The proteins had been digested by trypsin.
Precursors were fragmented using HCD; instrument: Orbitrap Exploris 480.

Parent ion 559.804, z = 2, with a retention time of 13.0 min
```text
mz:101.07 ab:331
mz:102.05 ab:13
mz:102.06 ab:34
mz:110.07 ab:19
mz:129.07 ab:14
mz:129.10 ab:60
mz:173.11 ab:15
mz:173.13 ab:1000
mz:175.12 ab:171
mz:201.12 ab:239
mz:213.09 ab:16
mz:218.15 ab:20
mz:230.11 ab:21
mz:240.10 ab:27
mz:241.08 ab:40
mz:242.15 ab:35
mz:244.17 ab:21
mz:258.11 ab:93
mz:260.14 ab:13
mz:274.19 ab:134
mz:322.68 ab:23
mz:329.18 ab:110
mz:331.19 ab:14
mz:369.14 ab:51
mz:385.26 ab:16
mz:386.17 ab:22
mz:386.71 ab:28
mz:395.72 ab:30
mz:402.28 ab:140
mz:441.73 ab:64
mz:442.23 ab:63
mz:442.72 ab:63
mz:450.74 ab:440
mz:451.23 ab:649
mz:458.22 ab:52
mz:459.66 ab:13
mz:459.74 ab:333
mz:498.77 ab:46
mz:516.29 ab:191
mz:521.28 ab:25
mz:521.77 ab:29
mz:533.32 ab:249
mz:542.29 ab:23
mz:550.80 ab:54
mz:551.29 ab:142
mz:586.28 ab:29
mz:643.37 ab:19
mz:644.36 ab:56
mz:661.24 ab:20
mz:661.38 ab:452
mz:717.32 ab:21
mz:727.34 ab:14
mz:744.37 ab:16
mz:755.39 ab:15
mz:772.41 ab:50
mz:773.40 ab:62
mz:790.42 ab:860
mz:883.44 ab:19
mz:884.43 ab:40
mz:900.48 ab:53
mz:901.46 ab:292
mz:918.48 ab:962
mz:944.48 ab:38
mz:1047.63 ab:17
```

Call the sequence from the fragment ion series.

Precursor m/z = 559.804, charge = 2+, neutral mass = 1117.593 Da.

y series, reading in from the C-terminus, initial value water plus a proton (19.018):
y1 175.12: +156.10 = R
y2 274.19: +99.07 = V
y3 402.28: +128.09 = K
y4 533.32: +131.04 = M
y5 661.38: +128.06 = Q
y6 790.42: +129.04 = E
y7 918.48: +128.06 = Q
The gap from the last y ion to the whole peptide (MH+) is 200.12, which corresponds to a gap (could be L/I + S, or T + V, in either order)

b series, read from the N-terminus, starting from a proton (1.007):
b2 201.12: +200.11 = a gap (could be L/I + S, or T + V, in either order)
b3 329.18: +128.06 = Q
b4 458.22: +129.04 = E
b5 586.28: +128.06 = Q
b6 717.32: +131.04 = M
b8 944.48: +227.16 = a gap (could be K + V, in either order)
What remains between the final b ion and the whole peptide (MH+, less water)? 156.11 = R

What the steps support is <gap 200.11>QEQMKVR; they leave the rest open.

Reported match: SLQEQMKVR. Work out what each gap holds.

200.11 Da is SL, whose residues add up to 200.116.
Peptide mass: 1117.591 Da (calculated).

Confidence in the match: 99%
Assigned peaks:
175.12 → y1+
274.19 → y2+
402.28 → y3+
533.32 → y4+
661.38 → y5+
331.19 → y5++
790.42 → y6+
395.72 → y6++
918.48 → y7+
459.74 → y7++
516.29 → y8++
201.12 → b2+
329.18 → b3+
458.22 → b4+
586.28 → b5+
717.32 → b6+
944.48 → b8+
385.26 → y3-NH3+
644.36 → y5-NH3+
322.68 → y5-NH3++
772.41 → y6-H2O+
773.40 → y6-NH3+
386.71 → y6-H2O++
900.48 → y7-H2O+
901.46 → y7-NH3+
450.74 → y7-H2O++
451.23 → y7-NH3++
173.13 → a2+
550.80 → prec-H2O++
551.29 → prec-NH3++
230.11 → int(QE-CO)
240.10 → int(QE-H2O)
242.15 → int(LQ)
258.11 → int(QE)
260.14 → int(MK)
386.17 → int(QEQ)
101.07 → Q immonium